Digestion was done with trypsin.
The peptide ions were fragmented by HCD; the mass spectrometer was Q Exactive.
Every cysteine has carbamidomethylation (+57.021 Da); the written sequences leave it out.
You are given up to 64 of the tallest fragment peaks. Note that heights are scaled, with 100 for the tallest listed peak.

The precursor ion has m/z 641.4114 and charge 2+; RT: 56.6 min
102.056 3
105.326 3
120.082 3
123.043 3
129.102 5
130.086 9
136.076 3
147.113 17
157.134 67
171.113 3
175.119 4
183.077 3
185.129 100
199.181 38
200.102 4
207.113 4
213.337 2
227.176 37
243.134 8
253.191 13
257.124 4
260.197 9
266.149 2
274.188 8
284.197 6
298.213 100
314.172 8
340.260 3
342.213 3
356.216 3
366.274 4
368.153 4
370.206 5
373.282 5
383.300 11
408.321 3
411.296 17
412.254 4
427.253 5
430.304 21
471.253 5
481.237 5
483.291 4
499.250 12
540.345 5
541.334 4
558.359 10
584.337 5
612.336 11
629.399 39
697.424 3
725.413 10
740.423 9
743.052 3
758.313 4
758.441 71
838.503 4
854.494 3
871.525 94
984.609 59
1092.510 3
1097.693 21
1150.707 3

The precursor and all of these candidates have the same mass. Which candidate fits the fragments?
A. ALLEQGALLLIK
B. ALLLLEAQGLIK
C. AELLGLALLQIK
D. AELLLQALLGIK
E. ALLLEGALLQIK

B, that is, ALLLLEAQGLIK. The matched b and y ions number 9 for A, 13 for B, 4 for C, 6 for D and 9 for E.

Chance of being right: 0.99
Peak labels:
  147.113 y1
  260.197 y2
  373.282 y3
  430.304 y4
  558.359 y5
  629.399 y6
  758.441 y7
  871.525 y8
  984.609 y9
  1097.693 y10
  185.129 b2
  298.213 b3
  411.296 b4
  129.102 y1-H2O
  130.086 y1-NH3
  541.334 y5-NH3
  854.494 y8-NH3
  540.345 y10-H2O++
  157.134 a2
  383.300 a4
  171.113 internal GL
  199.181 internal LL-CO
  200.102 internal AQ
  227.176 internal LL
  243.134 internal LE
  257.124 internal AQG
  284.197 internal GLI
  314.172 internal LEA
  340.260 internal LLL
  356.216 internal LLE
  370.206 internal AQGL
  412.254 internal QGLI
  427.253 internal LLEA
  102.056 Imm-E